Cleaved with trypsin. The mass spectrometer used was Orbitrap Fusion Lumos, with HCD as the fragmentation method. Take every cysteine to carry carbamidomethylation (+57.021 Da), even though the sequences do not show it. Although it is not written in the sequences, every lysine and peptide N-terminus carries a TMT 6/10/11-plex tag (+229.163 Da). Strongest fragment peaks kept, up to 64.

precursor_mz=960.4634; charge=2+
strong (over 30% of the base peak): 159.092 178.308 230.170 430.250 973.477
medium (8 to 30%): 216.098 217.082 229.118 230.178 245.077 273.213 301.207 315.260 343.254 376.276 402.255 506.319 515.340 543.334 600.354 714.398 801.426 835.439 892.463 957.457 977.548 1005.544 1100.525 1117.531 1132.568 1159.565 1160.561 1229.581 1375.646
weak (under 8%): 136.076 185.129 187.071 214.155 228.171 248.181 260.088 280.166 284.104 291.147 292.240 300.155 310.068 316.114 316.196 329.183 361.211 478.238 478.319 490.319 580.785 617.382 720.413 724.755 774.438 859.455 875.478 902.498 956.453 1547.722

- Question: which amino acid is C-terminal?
  Valine (V)

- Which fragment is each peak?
  301.207 b(1)
430.250 b(2)
543.334 b(3)
600.354 b(4)
714.398 b(5)
801.426 b(6)
973.477 b(8)
1159.565 b(9)
229.118 y(2)-H2O
956.453 b(8)-NH3
273.213 a(1)
402.255 a(2)
515.340 a(3)
185.129 IA internal
187.071 AD internal
216.098 SQ internal
217.082 DE-CO internal
245.077 DE internal
260.088 SGD internal
300.155 ELG internal
316.114 ADE internal
329.183 SQI internal
159.092 imm(W)
230.170 tag ion
1160.561 b(9) iso1

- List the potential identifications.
  AELGNSGDWSQIADEV, probability 0.99